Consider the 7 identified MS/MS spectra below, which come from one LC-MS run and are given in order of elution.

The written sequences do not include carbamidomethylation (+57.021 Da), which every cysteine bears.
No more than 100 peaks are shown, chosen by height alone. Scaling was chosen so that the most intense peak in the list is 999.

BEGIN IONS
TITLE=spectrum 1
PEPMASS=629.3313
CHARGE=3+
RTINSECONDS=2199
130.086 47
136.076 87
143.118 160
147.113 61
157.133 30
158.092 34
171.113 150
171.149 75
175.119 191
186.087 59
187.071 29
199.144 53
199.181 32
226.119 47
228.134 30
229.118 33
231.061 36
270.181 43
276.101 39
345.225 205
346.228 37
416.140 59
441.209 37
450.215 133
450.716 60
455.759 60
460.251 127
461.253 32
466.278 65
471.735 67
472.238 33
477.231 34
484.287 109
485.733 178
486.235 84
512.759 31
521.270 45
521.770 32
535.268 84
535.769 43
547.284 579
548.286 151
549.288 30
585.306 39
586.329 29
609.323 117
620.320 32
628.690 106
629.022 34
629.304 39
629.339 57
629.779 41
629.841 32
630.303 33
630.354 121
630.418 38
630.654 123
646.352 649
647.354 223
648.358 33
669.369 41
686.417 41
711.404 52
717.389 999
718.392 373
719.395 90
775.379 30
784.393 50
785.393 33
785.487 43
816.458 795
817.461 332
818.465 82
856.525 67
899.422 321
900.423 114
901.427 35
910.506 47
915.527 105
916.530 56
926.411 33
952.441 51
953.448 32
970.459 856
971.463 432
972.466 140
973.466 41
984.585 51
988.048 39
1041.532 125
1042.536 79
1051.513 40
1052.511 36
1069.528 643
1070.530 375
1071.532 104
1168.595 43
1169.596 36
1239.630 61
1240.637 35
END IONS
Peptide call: ERVVGQDDAVVAVSDAVR at M+1
Probability correct: 0.99
Matched intensity: 84% | Bonds covered: 12 of 17
Labelled peaks: 175.12 = y1, 345.23 = y3, 460.25 = y4, 547.28 = y5, 646.35 = y6, 717.39 = y7, 816.46 = y8, 915.53 = y9, 484.29 = b4, 669.37 = b6, 784.39 = b7, 899.42 = b8, 450.22 = b8(2+), 970.46 = b9, 485.73 = b9(2+), 1069.53 = b10, 535.27 = b10(2+), 1168.60 = b11, 1239.63 = b12, 620.32 = b12(2+), 158.09 = y1-NH3, 466.28 = b4-H2O, 441.21 = b8-H2O(2+), 952.44 = b9-H2O, 1051.51 = b10-H2O, 1041.53 = a10, 143.12 = internal-AV-CO, 171.11 = internal-AV, 171.15 = internal-VV-CO, 186.09 = internal-GQ, 187.07 = internal-DA, 199.14 = internal-VV, 231.06 = internal-DD, 270.18 = internal-AVV, 416.14 = internal-GQDD, 346.23 = y3 isotope, 450.72 = b8(2+) isotope, 461.25 = y4 isotope, 486.24 = b9(2+) isotope, 535.77 = b10(2+) isotope, 548.29 = y5 isotope, 549.29 = y5 2nd isotope, 647.35 = y6 isotope, 648.36 = y6 2nd isotope, 718.39 = y7 isotope, 719.40 = y7 2nd isotope, 785.39 = b7 isotope, 817.46 = y8 isotope, 818.47 = y8 2nd isotope, 900.42 = b8 isotope, 901.43 = b8 2nd isotope, 916.53 = y9 isotope, 953.45 = b9-H2O isotope, 971.46 = b9 isotope, 972.47 = b9 2nd isotope, 973.47 = b9 3rd isotope, 1042.54 = a10 isotope, 1052.51 = b10-H2O isotope, 1070.53 = b10 isotope, 1071.53 = b10 2nd isotope, 1169.60 = b11 isotope, 1240.64 = b12 isotope

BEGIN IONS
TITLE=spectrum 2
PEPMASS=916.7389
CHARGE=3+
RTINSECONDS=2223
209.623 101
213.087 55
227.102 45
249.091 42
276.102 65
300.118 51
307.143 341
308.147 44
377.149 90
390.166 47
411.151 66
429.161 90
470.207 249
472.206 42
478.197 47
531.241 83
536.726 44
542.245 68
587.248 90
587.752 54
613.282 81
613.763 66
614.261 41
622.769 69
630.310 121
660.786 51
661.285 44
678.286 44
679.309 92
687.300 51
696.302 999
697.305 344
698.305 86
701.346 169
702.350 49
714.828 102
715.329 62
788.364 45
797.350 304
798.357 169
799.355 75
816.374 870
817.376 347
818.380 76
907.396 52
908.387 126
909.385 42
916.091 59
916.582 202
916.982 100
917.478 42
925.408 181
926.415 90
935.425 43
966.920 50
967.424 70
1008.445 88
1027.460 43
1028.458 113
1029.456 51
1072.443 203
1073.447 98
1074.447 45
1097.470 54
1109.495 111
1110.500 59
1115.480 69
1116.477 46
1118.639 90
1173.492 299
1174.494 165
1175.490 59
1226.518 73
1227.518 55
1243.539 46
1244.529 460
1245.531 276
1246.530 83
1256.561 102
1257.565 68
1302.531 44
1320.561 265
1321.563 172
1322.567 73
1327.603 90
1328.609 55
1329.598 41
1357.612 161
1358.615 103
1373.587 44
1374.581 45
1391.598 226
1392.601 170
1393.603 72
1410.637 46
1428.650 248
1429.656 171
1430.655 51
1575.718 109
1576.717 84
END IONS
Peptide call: KTDGEVADPN[Deamidated]SEIAFTM[Oxidation]QTPEYCK
Probability correct: 0.95
Matched intensity: 92% | Bonds covered: 16 of 23
Labelled peaks: 307.14 = y2, 470.21 = y3, 696.30 = y5, 797.35 = y6, 925.41 = y7, 1072.44 = y8, 536.73 = y8(2+), 1173.49 = y9, 587.25 = y9(2+), 1320.56 = y10, 660.79 = y10(2+), 1391.60 = y11, 966.92 = y16(2+), 1109.50 = y19(2+), 531.24 = b5, 630.31 = b6, 701.35 = b7, 816.37 = b8, 1028.46 = b10, 1115.48 = b11, 1244.53 = b12, 622.77 = b12(2+), 1357.61 = b13, 679.31 = b13(2+), 1428.65 = b14, 714.83 = b14(2+), 1575.72 = b15, 788.36 = b15(2+), 678.29 = y5-H2O, 907.40 = y7-H2O, 908.39 = y7-NH3, 1008.45 = y8-CH4SO, 1256.56 = y10-CH4SO, 1327.60 = y11-CH4SO, 1373.59 = y11-H2O, 1374.58 = y11-NH3, 687.30 = y11-H2O(2+), 613.28 = b6-NH3, 1097.47 = b11-H2O, 1226.52 = b12-H2O, 613.76 = b12-H2O(2+), 1410.64 = b14-H2O, 967.42 = b18-H2O(2+), 213.09 = internal-DP, 227.10 = internal-PE, 249.09 = internal-TM[Oxidation], 276.10 = internal-M[Oxidation]Q, 300.12 = internal-PN[Deamidated]S, 377.15 = internal-TM[Oxidation]Q, 390.17 = internal-PEY, 429.16 = internal-PN[Deamidated]SE, 478.20 = internal-TM[Oxidation]QT, 542.25 = internal-PN[Deamidated]SEI, 308.15 = y2 isotope, 587.75 = y9(2+) isotope, 614.26 = b12-H2O(2+) isotope, 661.29 = y10(2+) isotope, 697.31 = y5 isotope, 698.31 = y5 2nd isotope, 702.35 = b7 isotope, 715.33 = b14(2+) isotope, 798.36 = y6 isotope, 799.36 = y6 2nd isotope, 817.38 = b8 isotope, 818.38 = b8 2nd isotope, 909.39 = y7-NH3 isotope, 926.42 = y7 isotope, 1029.46 = b10 isotope, 1073.45 = y8 isotope, 1074.45 = y8 2nd isotope, 1116.48 = b11 isotope, 1174.49 = y9 isotope, 1175.49 = y9 2nd isotope, 1227.52 = b12-H2O isotope, 1245.53 = b12 isotope, 1246.53 = b12 2nd isotope, 1257.57 = y10-CH4SO isotope, 1321.56 = y10 isotope, 1322.57 = y10 2nd isotope, 1328.61 = y11-CH4SO isotope, 1358.62 = b13 isotope, 1392.60 = y11 isotope, 1393.60 = y11 2nd isotope, 1429.66 = b14 isotope, 1430.66 = b14 2nd isotope, 1576.72 = b15 isotope

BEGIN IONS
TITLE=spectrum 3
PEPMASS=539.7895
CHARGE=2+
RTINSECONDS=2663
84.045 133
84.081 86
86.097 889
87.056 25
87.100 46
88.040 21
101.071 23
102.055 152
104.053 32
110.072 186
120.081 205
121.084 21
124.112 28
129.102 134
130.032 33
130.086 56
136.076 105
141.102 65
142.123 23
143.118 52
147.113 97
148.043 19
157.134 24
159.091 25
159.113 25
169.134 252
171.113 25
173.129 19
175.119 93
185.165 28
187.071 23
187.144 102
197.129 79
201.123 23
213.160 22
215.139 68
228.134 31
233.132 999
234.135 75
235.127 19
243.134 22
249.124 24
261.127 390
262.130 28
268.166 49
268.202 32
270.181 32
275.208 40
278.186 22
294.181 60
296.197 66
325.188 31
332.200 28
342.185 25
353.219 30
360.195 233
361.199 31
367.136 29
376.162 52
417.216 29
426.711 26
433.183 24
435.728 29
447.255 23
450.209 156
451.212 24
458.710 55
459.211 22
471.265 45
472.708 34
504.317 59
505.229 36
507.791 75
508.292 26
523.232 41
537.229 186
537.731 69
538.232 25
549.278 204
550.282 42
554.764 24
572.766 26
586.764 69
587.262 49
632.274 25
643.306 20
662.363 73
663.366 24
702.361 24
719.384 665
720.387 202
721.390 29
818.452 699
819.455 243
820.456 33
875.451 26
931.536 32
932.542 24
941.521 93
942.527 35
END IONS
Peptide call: M[Oxidation]IVGLVGW[Dioxidation]R
Probability correct: 0.90
Matched intensity: 64% | Bonds covered: 7 of 8
Labelled peaks: 175.12 = y1, 450.21 = y3, 549.28 = y4, 662.36 = y5, 719.38 = y6, 818.45 = y7, 931.54 = y8, 261.13 = b2, 360.20 = b3, 417.22 = b4, 376.16 = y2-NH3, 433.18 = y3-NH3, 702.36 = y6-NH3, 197.13 = b2-CH4SO, 296.20 = b3-CH4SO, 342.19 = b3-H2O, 353.22 = b4-CH4SO, 233.13 = a2, 332.20 = a3, 507.79 = precursor-CH4SO(2+), 143.12 = internal-GL-CO, 171.11 = internal-GL, 185.17 = internal-IV-CO, 213.16 = internal-IV, 270.18 = internal-IVG, 86.10 = imm(L/I), 104.05 = imm(M), 159.09 = imm(W), 87.10 = imm(L/I) isotope, 234.14 = a2 isotope, 262.13 = b2 isotope, 361.20 = b3 isotope, 451.21 = y3 isotope, 508.29 = precursor-CH4SO(2+) isotope, 550.28 = y4 isotope, 663.37 = y5 isotope, 720.39 = y6 isotope, 721.39 = y6 2nd isotope, 819.46 = y7 isotope, 820.46 = y7 2nd isotope, 932.54 = y8 isotope

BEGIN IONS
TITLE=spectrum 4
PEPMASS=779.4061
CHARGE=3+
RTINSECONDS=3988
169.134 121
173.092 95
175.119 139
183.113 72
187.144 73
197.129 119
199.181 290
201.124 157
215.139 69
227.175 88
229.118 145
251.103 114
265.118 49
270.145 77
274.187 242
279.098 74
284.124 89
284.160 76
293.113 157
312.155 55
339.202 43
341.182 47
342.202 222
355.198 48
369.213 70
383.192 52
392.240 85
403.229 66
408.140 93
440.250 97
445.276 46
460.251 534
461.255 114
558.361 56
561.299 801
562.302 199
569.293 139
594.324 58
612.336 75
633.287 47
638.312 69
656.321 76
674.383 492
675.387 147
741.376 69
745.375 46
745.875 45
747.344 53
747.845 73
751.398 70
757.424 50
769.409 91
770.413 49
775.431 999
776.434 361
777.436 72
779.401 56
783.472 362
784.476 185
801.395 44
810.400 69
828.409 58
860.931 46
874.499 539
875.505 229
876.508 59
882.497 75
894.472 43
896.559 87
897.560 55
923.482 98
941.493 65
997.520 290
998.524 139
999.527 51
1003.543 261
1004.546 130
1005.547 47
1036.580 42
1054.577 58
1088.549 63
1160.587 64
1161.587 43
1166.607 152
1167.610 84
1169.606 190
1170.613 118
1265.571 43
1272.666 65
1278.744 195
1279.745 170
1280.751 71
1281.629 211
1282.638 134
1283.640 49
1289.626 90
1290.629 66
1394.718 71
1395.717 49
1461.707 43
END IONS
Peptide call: TAPVSGVESLLDYEVTLTGEVR at M+1
Probability correct: 0.99
Matched intensity: 74% | Bonds covered: 18 of 21
Labelled peaks: 175.12 = y1, 274.19 = y2, 403.23 = y3, 460.25 = y4, 561.30 = y5, 674.38 = y6, 775.43 = y7, 874.50 = y8, 1003.54 = y9, 1166.61 = y10, 1281.63 = y11, 1394.72 = y12, 173.09 = b2, 270.15 = b3, 369.21 = b4, 612.34 = b7, 741.38 = b8, 828.41 = b9, 941.49 = b10, 1054.58 = b11, 1169.61 = b12, 1461.71 = b14, 757.42 = y7-H2O, 594.32 = b7-H2O, 810.40 = b9-H2O, 923.48 = b10-H2O, 169.13 = internal-PV-CO, 183.11 = internal-SL-H2O, 187.14 = internal-TL-CO, 197.13 = internal-PV, 199.18 = internal-LL-CO, 201.12 = internal-SL, 215.14 = internal-TL, 227.18 = internal-LL, 229.12 = internal-VE, 251.10 = internal-DY-CO, 265.12 = internal-YE-CO, 279.10 = internal-DY, 284.16 = internal-PVS, 293.11 = internal-YE, 341.18 = internal-PVSG, 342.20 = internal-LLD, 355.20 = internal-APVS, 408.14 = internal-DYE, 440.25 = internal-PVSGV, 569.29 = internal-PVSGVE, 461.26 = y4 isotope, 562.30 = y5 isotope, 675.39 = y6 isotope, 776.43 = y7 isotope, 777.44 = y7 2nd isotope, 875.51 = y8 isotope, 876.51 = y8 2nd isotope, 1004.55 = y9 isotope, 1005.55 = y9 2nd isotope, 1167.61 = y10 isotope, 1170.61 = b12 isotope, 1282.64 = y11 isotope, 1283.64 = y11 2nd isotope, 1395.72 = y12 isotope

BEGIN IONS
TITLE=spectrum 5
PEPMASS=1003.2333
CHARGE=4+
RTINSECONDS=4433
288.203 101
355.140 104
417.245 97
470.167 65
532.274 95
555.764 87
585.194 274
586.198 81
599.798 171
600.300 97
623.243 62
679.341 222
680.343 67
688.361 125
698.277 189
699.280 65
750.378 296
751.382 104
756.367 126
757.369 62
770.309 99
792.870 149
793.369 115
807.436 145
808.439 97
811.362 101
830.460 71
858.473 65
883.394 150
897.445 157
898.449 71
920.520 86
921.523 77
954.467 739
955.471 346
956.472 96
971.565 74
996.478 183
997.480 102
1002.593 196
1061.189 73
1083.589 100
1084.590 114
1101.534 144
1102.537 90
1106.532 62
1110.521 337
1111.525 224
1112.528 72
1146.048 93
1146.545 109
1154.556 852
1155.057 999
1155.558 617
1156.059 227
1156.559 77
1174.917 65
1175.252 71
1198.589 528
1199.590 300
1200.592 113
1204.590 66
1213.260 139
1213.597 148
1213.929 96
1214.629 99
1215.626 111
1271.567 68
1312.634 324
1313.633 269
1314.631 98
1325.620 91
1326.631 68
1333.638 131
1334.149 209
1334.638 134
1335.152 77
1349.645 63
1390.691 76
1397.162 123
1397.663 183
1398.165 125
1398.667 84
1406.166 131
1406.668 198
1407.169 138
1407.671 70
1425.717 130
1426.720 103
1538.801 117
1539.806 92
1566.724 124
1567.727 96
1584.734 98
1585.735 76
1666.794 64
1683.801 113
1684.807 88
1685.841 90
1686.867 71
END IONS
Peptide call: EGWDDLIYTHISATVPGESDHFLINPFGFAFDEIR at M+1
Probability correct: 0.99
Matched intensity: 71% | Bonds covered: 15 of 34
Labelled peaks: 288.20 = y2, 417.25 = y3, 532.27 = y4, 679.34 = y5, 750.38 = y6, 897.45 = y7, 954.47 = y8, 1101.53 = y9, 1198.59 = y10, 599.80 = y10(2+), 1312.63 = y11, 1425.72 = y12, 1538.80 = y13, 1154.56 = y20(2+), 1333.64 = y24(2+), 956.47 = y33(4+), 1406.17 = b25(2+), 1146.05 = y20-NH3(2+), 355.14 = b3-H2O, 470.17 = b4-H2O, 585.19 = b5-H2O, 698.28 = b6-H2O, 811.36 = b7-H2O, 1325.62 = b11-H2O, 1584.73 = b14-H2O, 792.87 = b14-H2O(2+), 1683.80 = b15-H2O, 1397.16 = b25-H2O(2+), 623.24 = internal-PGESDH, 586.20 = b5-H2O isotope, 600.30 = y10(2+) isotope, 680.34 = y5 isotope, 699.28 = b6-H2O isotope, 751.38 = y6 isotope, 793.37 = b14-H2O(2+) isotope, 898.45 = y7 isotope, 955.47 = y8 isotope, 1102.54 = y9 isotope, 1146.55 = y20-NH3(2+) isotope, 1155.06 = y20(2+) isotope, 1155.56 = y20(2+) 2nd isotope, 1156.06 = y20(2+) 3rd isotope, 1199.59 = y10 isotope, 1200.59 = y10 2nd isotope, 1313.63 = y11 isotope, 1314.63 = y11 2nd isotope, 1326.63 = b11-H2O isotope, 1334.15 = y24(2+) isotope, 1397.66 = b25-H2O(2+) isotope, 1398.17 = b25-H2O(2+) 2nd isotope, 1398.67 = b25-H2O(2+) 3rd isotope, 1406.67 = b25(2+) isotope, 1407.17 = b25(2+) 2nd isotope, 1407.67 = b25(2+) 3rd isotope, 1426.72 = y12 isotope, 1539.81 = y13 isotope, 1585.74 = b14-H2O isotope, 1684.81 = b15-H2O isotope

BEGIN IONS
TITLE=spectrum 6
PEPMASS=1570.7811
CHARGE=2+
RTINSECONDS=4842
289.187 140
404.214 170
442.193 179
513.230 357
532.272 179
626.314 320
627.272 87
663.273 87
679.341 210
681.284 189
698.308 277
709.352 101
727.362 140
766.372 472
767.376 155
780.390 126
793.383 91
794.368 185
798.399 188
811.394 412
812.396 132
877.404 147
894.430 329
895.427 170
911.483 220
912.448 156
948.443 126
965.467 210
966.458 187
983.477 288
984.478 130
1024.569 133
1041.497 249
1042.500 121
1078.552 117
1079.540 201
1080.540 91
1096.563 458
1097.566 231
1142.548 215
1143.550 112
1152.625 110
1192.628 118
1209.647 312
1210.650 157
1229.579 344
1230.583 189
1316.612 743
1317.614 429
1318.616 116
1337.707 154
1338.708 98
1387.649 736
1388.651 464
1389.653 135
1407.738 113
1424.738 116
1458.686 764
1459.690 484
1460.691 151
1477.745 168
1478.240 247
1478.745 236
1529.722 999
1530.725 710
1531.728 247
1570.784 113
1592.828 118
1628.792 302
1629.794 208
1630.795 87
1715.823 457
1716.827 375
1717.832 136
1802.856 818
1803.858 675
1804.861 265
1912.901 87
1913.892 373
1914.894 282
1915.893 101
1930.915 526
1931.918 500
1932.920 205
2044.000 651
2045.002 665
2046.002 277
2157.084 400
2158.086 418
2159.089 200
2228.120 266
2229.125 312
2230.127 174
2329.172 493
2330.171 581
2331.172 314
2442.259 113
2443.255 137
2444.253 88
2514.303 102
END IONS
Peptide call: NAPAGSEAITALLQSSVAAASSTFQSFQDAAK at M+1
Probability correct: 0.99
Matched intensity: 93% | Bonds covered: 24 of 31
Labelled peaks: 289.19 = y3, 404.21 = y4, 532.27 = y5, 679.34 = y6, 766.37 = y7, 894.43 = y8, 1041.50 = y9, 1142.55 = y10, 1229.58 = y11, 1316.61 = y12, 1387.65 = y13, 1458.69 = y14, 1529.72 = y15, 1628.79 = y16, 1715.82 = y17, 1802.86 = y18, 1930.92 = y19, 2044.00 = y20, 2157.08 = y21, 2228.12 = y22, 2329.17 = y23, 2442.26 = y24, 1477.75 = y30(2+), 627.27 = b7, 698.31 = b8, 811.39 = b9, 912.45 = b10, 983.48 = b11, 1096.56 = b12, 1209.65 = b13, 1337.71 = b14, 1424.74 = b15, 877.40 = y8-NH3, 1912.90 = y19-H2O, 1913.89 = y19-NH3, 681.28 = b8-NH3, 793.38 = b9-H2O, 794.37 = b9-NH3, 965.47 = b11-H2O, 966.46 = b11-NH3, 1078.55 = b12-H2O, 1079.54 = b12-NH3, 1192.63 = b13-NH3, 1592.83 = b17-H2O, 442.19 = internal-PAGSE, 513.23 = internal-PAGSEA, 767.38 = y7 isotope, 812.40 = b9 isotope, 895.43 = y8 isotope, 984.48 = b11 isotope, 1042.50 = y9 isotope, 1080.54 = b12-NH3 isotope, 1097.57 = b12 isotope, 1143.55 = y10 isotope, 1210.65 = b13 isotope, 1230.58 = y11 isotope, 1317.61 = y12 isotope, 1318.62 = y12 2nd isotope, 1338.71 = b14 isotope, 1388.65 = y13 isotope, 1389.65 = y13 2nd isotope, 1459.69 = y14 isotope, 1460.69 = y14 2nd isotope, 1478.24 = y30(2+) isotope, 1478.75 = y30(2+) 2nd isotope, 1530.73 = y15 isotope, 1531.73 = y15 2nd isotope, 1629.79 = y16 isotope, 1630.80 = y16 2nd isotope, 1716.83 = y17 isotope, 1717.83 = y17 2nd isotope, 1803.86 = y18 isotope, 1804.86 = y18 2nd isotope, 1914.89 = y19-NH3 isotope, 1915.89 = y19-NH3 2nd isotope, 1931.92 = y19 isotope, 1932.92 = y19 2nd isotope, 2045.00 = y20 isotope, 2046.00 = y20 2nd isotope, 2158.09 = y21 isotope, 2159.09 = y21 2nd isotope, 2229.13 = y22 isotope, 2230.13 = y22 2nd isotope, 2330.17 = y23 isotope, 2331.17 = y23 2nd isotope, 2443.26 = y24 isotope, 2444.25 = y24 2nd isotope

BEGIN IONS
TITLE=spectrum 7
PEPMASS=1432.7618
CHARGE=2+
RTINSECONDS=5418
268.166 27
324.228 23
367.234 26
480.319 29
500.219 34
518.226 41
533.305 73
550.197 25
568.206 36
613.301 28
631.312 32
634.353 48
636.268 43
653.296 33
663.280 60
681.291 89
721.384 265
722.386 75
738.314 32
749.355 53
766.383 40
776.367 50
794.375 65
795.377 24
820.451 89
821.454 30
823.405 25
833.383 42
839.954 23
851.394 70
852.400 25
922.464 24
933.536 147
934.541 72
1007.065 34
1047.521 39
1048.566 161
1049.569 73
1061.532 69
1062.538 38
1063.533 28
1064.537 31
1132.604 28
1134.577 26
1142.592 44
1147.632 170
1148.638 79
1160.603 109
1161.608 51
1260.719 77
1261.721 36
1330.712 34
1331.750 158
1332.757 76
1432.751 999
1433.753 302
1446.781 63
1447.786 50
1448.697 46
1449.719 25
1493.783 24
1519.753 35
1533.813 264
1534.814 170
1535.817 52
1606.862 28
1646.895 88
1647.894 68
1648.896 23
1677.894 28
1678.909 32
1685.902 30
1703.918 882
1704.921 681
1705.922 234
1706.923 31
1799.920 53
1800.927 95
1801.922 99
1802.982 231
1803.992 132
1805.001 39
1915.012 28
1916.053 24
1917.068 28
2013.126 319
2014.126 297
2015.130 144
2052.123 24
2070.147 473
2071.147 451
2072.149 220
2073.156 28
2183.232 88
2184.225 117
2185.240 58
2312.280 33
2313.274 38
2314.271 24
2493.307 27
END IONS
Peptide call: LYGSMELGPLVGLSDAIVDLVSTGSTLR at M+1
Probability correct: 0.99
Matched intensity: 78% | Bonds covered: 18 of 27
Labelled peaks: 533.31 = y5, 634.35 = y6, 721.38 = y7, 820.45 = y8, 933.54 = y9, 1048.57 = y10, 1147.63 = y11, 1260.72 = y12, 1331.75 = y13, 1446.78 = y14, 1533.81 = y15, 1646.90 = y16, 1703.92 = y17, 1802.98 = y18, 2013.13 = y20, 1007.07 = y20(2+), 2070.15 = y21, 2183.23 = y22, 2312.28 = y23, 681.29 = b6, 794.38 = b7, 851.39 = b8, 1061.53 = b10, 1160.60 = b11, 1330.71 = b13, 1685.90 = y17-H2O, 2052.12 = y21-H2O, 663.28 = b6-H2O, 776.37 = b7-H2O, 833.38 = b8-H2O, 1142.59 = b11-H2O, 653.30 = a6, 766.38 = a7, 823.41 = a8, 1132.60 = a11, 268.17 = internal-LGP, 367.23 = internal-GPLV, 480.32 = internal-PLVGL, 722.39 = y7 isotope, 795.38 = b7 isotope, 821.45 = y8 isotope, 852.40 = b8 isotope, 934.54 = y9 isotope, 1049.57 = y10 isotope, 1062.54 = b10 isotope, 1063.53 = b10 2nd isotope, 1064.54 = b10 3rd isotope, 1148.64 = y11 isotope, 1161.61 = b11 isotope, 1261.72 = y12 isotope, 1332.76 = y13 isotope, 1447.79 = y14 isotope, 1534.81 = y15 isotope, 1535.82 = y15 2nd isotope, 1647.89 = y16 isotope, 1648.90 = y16 2nd isotope, 1704.92 = y17 isotope, 1705.92 = y17 2nd isotope, 1706.92 = y17 3rd isotope, 1803.99 = y18 isotope, 1805.00 = y18 2nd isotope, 2014.13 = y20 isotope, 2015.13 = y20 2nd isotope, 2071.15 = y21 isotope, 2072.15 = y21 2nd isotope, 2073.16 = y21 3rd isotope, 2184.23 = y22 isotope, 2185.24 = y22 2nd isotope, 2313.27 = y23 isotope, 2314.27 = y23 2nd isotope

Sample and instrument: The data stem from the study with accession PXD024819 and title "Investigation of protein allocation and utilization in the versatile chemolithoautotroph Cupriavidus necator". Organism of origin: Cupriavidus necator H16. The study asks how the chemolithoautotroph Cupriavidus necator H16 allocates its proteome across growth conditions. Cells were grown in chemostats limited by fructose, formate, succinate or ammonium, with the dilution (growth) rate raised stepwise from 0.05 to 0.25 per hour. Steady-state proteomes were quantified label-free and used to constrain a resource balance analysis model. Conditions of this sample: strain: H16 (DSM 428); genome: GCA_000009285.2; material: whole cells; setting: chemostat steady state; medium: minimal medium, ammonium limitation (fructose carbon source); dilution rate: 0.20 per hour. Peptides were generated by digestion with trypsin. How were the spectra acquired? On Q Exactive HF, using HCD.